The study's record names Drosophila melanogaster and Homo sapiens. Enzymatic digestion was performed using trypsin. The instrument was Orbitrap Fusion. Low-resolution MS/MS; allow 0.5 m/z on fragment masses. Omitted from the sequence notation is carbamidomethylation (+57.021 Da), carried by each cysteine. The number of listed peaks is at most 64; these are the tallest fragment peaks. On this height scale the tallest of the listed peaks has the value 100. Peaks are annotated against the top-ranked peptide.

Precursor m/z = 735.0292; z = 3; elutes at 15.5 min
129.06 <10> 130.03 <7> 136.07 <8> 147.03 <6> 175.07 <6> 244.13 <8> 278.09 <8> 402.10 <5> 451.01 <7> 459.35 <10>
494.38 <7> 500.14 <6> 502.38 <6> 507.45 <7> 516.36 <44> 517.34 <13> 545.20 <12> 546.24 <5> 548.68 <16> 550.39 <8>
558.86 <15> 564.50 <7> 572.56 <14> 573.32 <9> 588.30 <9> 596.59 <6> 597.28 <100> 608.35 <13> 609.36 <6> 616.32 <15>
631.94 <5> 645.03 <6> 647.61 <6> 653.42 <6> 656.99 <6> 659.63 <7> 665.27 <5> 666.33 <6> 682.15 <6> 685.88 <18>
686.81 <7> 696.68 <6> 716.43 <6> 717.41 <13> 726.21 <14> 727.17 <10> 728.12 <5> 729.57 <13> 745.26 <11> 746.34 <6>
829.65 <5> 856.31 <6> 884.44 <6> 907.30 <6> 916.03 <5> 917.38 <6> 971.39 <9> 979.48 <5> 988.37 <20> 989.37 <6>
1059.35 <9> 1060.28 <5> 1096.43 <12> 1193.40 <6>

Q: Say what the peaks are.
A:
ion	m/z
y1	147.03
y5	545.20
y6	616.32
y7	745.26
y9	988.37
y10	1059.35
b6	717.41
b8	917.38
b8^2+	459.35
b9^2+	516.36
b10^2+	572.56
b11^2+	608.35
b12^2+	665.27
y1-18	129.06
y9-17	971.39
y5 isotope	546.24
y7 isotope	746.34
y9 isotope	989.37
y10 isotope	1060.28

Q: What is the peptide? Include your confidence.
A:
1. IDHTLHAENLANEEAANNVK 0.99

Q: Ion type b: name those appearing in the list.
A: b6, b8, b9, b10, b11 and b12.